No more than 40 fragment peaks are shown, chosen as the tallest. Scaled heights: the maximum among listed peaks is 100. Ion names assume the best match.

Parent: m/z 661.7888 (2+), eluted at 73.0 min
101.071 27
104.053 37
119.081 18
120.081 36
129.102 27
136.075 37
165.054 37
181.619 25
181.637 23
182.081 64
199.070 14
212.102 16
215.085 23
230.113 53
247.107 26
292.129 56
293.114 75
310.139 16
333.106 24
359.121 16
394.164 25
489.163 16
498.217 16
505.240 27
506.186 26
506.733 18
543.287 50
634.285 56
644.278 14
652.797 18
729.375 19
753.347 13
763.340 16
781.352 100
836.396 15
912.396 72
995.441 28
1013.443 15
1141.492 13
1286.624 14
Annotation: 182.081 [y1], 310.139 [y2], 505.240 [b4], 634.285 [b5], 781.352 [b6], 912.396 [b7], 1013.443 [b8], 1141.492 [b9], 292.129 [y2-H2O], 293.114 [y2-NH3], 394.164 [y3-NH3], 763.340 [b6-H2O], 995.441 [b8-H2O], 498.217 [b8-H2O^2+], 212.102 [internal TQ-H2O], 230.113 [internal TQ], 359.121 [internal NDE], 506.186 [internal FNDE], 101.071 [imm Q], 104.053 [imm M], 120.081 [imm F], 136.075 [imm Y]
Match: KFNDEFMTQY
Estimated confidence: very strong, 99%
Molecular formula: C60H83N13O19S | Theoretical neutral mass: 1321.5649 Da | Precursor error: -1.4 ppm | Protein match: Glutamate--glyoxylate aminotransferase 1 (GGAT1, Q9LR30) | Location: 463-472 | Residues whose order the peaks leave open: K1-D4

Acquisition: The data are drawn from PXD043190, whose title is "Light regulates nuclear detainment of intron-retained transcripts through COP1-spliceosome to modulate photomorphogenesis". Sample species: Arabidopsis thaliana. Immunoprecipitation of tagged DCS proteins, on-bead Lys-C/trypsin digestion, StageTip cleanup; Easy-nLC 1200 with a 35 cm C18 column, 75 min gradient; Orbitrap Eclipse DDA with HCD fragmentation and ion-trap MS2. Experimental condition: genotype: DCS1 overexpression (YFP tag); treatment: immunoprecipitation bait DCS1 (YFP tag). The enzyme used for digestion was trypsin. Which fragmentation method? HCD.